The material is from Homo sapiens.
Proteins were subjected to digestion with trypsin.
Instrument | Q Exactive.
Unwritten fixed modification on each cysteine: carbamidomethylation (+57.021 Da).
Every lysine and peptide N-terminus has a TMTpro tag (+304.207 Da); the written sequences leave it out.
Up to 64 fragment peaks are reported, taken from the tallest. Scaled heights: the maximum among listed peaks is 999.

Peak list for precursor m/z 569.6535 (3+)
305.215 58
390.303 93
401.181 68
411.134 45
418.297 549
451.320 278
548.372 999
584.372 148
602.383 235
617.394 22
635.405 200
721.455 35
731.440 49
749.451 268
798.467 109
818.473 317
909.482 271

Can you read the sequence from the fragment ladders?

Taking the precursor at m/z 569.6535 with its charge of 3+, we get a neutral mass of 1705.939 Da.

y ladder (C-terminus first), start = water + proton (19.018):
y1 451.320: +432.302 = K(+304.21)
y2 548.372: +97.052 = P
y3 635.405: +87.033 = S
y4 798.467: +163.062 = Y
How far from the last y ion to MH+? 908.48 = a gap, not read here

From a start of one proton (1.007), the b ions read from the N-terminal end:
b1 418.297: +417.290 = L/I with the terminal +304.21
b3 602.383: +184.086 = possibly P + S
b4 749.451: +147.068 = F
b5 909.482: +160.031 = C(+57.02)

Combined: L{184.086}FCYSPK. These steps give only the mass of each gap. I and L are not distinguished.

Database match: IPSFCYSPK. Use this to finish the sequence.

Gap 184.086 -> PS (184.085)
Calculated mass 1705.936 Da; observed 1705.939 Da.

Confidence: high
Fragment annotation: 451.320 y1+ | 548.372 y2+ | 635.405 y3+ | 798.467 y4+ | 418.297 b1+ | 602.383 b3+ | 749.451 b4+ | 909.482 b5+ | 617.394 y3-H2O+ | 584.372 b3-H2O+ | 731.440 b4-H2O+ | 390.303 a1+ | 721.455 a4+ | 411.134 int(CYS) | 305.215 cleaved tag